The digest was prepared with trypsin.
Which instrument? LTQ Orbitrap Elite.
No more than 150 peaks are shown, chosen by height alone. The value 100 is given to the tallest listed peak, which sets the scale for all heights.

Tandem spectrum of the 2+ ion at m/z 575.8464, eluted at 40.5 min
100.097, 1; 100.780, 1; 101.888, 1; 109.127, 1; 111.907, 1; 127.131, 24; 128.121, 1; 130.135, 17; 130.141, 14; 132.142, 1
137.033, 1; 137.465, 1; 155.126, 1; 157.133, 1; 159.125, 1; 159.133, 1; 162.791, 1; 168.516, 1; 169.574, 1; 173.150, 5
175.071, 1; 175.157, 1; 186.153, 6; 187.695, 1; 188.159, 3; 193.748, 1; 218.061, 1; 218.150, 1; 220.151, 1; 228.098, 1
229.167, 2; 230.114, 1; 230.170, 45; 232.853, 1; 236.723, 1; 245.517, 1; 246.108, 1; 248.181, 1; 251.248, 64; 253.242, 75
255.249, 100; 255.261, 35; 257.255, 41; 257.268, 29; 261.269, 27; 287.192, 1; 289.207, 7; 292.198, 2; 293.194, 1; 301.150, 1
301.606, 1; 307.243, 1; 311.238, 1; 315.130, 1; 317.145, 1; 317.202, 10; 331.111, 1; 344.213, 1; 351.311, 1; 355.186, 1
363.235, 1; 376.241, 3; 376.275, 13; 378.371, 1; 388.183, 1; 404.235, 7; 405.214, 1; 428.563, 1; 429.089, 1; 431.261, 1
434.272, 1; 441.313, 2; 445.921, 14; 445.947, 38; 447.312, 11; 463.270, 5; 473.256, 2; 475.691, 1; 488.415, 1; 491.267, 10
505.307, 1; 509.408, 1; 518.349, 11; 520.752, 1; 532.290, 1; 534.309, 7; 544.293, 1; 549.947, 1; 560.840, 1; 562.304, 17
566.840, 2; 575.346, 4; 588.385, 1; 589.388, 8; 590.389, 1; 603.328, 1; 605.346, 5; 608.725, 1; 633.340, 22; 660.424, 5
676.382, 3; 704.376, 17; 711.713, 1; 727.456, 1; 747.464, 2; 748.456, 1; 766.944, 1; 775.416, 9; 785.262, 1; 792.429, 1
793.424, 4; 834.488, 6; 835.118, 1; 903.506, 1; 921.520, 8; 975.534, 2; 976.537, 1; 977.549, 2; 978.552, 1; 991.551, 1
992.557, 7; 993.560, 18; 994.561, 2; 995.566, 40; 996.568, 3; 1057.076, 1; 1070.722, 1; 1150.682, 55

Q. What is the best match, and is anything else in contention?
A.
1. (tmt)-SSSAAAAK(tmt) [0.99]

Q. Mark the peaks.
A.
| m/z | ion |
|---|---|
| 127.131 | reporter |
| 128.121 | reporter |
| 130.135 | reporter |
| 130.141 | reporter |
| 228.098 | int. SSA-18 |
| 230.114 | int. SAA |
| 230.170 | cleaved tag |
| 246.108 | int. SSA |
| 289.207 | a_1 |
| 301.150 | int. SAAA |
| 317.145 | int. SSAA |
| 317.202 | b_1 |
| 376.241 | a_2 |
| 376.275 | y_1 |
| 404.235 | b_2 |
| 447.312 | y_2 |
| 463.270 | a_3 |
| 473.256 | b_3-18 |
| 491.267 | b_3 |
| 518.349 | y_3 |
| 534.309 | a_4 |
| 544.293 | b_4-18 |
| 562.304 | b_4 |
| 566.840 | p-18^2 |
| 589.388 | y_4 |
| 590.389 | y_4+i |
| 605.346 | a_5 |
| 633.340 | b_5 |
| 660.424 | y_5 |
| 676.382 | a_6 |
| 704.376 | b_6 |
| 775.416 | b_7 |
| 834.488 | y_7 |
| 1150.682 | p |